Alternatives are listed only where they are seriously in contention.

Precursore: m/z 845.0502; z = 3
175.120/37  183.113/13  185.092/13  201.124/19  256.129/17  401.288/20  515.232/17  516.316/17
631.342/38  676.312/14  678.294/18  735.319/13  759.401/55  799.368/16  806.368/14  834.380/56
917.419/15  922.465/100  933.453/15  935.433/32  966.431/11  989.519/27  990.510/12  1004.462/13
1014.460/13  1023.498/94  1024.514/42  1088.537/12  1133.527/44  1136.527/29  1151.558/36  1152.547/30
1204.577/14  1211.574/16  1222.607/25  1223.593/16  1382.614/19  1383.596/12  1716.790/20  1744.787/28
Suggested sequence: SPAAGMYGVTSEC(cam)AQTYQDDLLR - 99%
Chemical formula: C106H165N29O39S2
Monoisotopic mass: 2532.1261 Da
Precursor mass error: +1.1 ppm
Share of listed intensity explained: 53%
Bond coverage: 15 of 22
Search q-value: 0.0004
Precursor neutral mass: 2532.129 Da
Fragment annotation: 922.465 -> y7+, 834.380 -> b9+, 759.401 -> y6+, 631.342 -> y5+, 175.120 -> y1+, 1151.558 -> y9+, 935.433 -> b10+, 1222.607 -> y10+, 401.288 -> y3+, 201.124 -> internal VT, 678.294 -> b7+, 256.129 -> b3+, 516.316 -> y4+, 515.232 -> b6+, 917.419 -> b10-H2O+, 735.319 -> b8+, 1004.462 -> b11-H2O+, 183.113 -> internal VT-H2O, 185.092 -> b2+

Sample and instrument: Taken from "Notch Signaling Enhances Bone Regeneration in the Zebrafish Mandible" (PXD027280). The sample was sourced from Danio rerio. Conditions of this sample: material: regenerating mandible tissue. Peptides were produced with trypsin as the protease. Note that the instrument was Q Exactive HF. Fragment m/z values are singly charged equivalents where a charge could be assigned, and as recorded otherwise.